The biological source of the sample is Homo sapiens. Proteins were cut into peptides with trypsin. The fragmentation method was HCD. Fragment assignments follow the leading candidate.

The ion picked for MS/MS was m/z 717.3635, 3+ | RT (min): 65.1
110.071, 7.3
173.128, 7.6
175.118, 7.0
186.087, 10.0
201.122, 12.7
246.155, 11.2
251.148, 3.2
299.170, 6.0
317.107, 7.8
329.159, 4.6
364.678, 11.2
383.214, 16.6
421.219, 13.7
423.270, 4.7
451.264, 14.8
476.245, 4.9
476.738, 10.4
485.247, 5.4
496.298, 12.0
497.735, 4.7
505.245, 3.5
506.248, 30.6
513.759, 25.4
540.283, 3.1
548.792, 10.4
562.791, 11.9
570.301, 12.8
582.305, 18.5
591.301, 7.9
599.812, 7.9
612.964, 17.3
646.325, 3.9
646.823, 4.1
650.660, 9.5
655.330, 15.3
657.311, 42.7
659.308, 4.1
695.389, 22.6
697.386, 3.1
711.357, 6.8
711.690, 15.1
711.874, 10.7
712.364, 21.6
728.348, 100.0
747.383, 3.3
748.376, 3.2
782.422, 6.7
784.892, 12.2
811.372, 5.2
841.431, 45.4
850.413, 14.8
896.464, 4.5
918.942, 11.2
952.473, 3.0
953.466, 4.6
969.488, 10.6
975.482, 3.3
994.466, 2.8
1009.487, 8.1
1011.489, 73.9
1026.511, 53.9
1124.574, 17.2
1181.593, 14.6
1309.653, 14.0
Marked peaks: y1 +R = 175.118, y2 +A = 246.155, y3 +H = 383.214, y4 +L = 496.298, y8 = 969.488, y8++ = 485.247, y9 +G = 1026.511, y9++ = 513.759, y10++ +I = 570.301, y13++ +SND = 728.348, y14++ +I = 784.892, y15++ +M = 850.413, y16++ +H = 918.942, y16+++ = 612.964, y17++ +L = 975.482, y17+++ = 650.660, b2 +SL = 201.122, b4 +LH = 451.264, b5 +M = 582.305, b6 +I = 695.389, b7 +S = 782.422, b8 +N = 896.464, b9 +D = 1011.489, b9++ = 506.248, b10 +I = 1124.574, b10++ = 562.791, b11 +G = 1181.593, b11++ = 591.301, b13++ +Q(deam)L = 712.364, y8-NH3++ = 476.738, y9-NH3 = 1009.487, y9-NH3++ = 505.245, b9-NH3 = 994.466, b9-NH3++ = 497.735, b12-H2O++ = 646.823, a2 = 173.128, a4 = 423.270, precursor-H2O+++ = 711.357, precursor-NH3+++ = 711.690, int(LH) = 251.148, int(SND) = 317.107, imm H = 110.071
Candidate sequences:
1. SLLHMISNDIGQ(deam)LAC(cam)LHAR [0.95]
PTMs: deamidation on Q12 and carbamidomethylation on C15
Chemical formula: C91H152N28O28S2
Precursor mass error: -4.0 ppm
From protein: 4'-phosphopantetheine phosphatase (PANK4, Q9NVE7)
Residues: 294-312
Organism: Homo sapiens
Order not fixed by the main ion series: S1-L2, Q12-L13, A14-C15